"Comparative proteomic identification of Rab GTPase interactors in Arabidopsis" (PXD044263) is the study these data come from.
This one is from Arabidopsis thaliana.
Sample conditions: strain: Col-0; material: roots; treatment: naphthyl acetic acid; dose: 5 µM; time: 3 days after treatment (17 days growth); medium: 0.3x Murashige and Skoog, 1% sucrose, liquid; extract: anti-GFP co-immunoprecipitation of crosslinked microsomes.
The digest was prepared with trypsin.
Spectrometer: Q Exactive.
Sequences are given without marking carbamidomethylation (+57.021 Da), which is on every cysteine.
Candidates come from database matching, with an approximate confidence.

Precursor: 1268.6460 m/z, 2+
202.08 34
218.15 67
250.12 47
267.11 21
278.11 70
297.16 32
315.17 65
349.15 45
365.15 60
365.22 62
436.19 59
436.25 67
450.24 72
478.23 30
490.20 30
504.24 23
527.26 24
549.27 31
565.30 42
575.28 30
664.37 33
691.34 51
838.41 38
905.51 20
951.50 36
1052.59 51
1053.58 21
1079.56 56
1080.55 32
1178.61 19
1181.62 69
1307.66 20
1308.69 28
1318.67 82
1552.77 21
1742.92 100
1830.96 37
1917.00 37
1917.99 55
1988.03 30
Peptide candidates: {"LSNYAASSPDVLHEFLQVEAFAK": 0.99}
PTMs: none
Theoretical neutral mass: 2535.2646 Da
Intensity explained: 74%
Measured neutral mass: 2535.277 Da
Order not shown by the fragments: L1-N3, P9-L12, L16-Q17, A22-K23
Peak identities: 202.08 int(SN) | 218.15 y2 | 250.12 int(NY-28) | 267.11 int(HE) | 278.11 int(NY) | 297.16 b3-18 | 315.17 b3 | 349.15 int(NYA) | 365.15 int(SNY) | 365.22 y3 | 436.25 y4 | 450.24 a4 | 478.23 b4 | 527.26 int(LHEF) | 549.27 b5 | 565.30 y5 | 664.37 y6 | 691.34 int(PDVLHE) | 905.51 y8 | 1052.59 y9 | 1181.62 y10 | 1318.67 y11 | 1742.92 y15 | 1917.00 y17 | 1917.99 y17 isotope | 1988.03 y18